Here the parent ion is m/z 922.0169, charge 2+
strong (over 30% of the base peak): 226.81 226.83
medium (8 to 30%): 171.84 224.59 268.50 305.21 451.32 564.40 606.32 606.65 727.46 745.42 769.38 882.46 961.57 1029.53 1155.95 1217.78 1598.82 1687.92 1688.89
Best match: [TMTpro]-WDYIFSYIK[TMTpro]
Confidence: high
Other candidates: nothing close
Theoretical neutral mass: 1842.0213 Da
Precursor mass error: -1.1 ppm
Intensity explained: 34%
Cleavages seen: 7 of 8
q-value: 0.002
Observed mass: 1842.019 Da
Ion assignments: 451.32 y1; 564.40 y2; 727.46 y3; 961.57 y5; 606.32 b2; 769.38 b3; 882.46 b4; 1029.53 b5; 305.21 intact tag

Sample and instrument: Protein cleavage by trypsin. Tandem mass spectra were obtained on Orbitrap Fusion Lumos.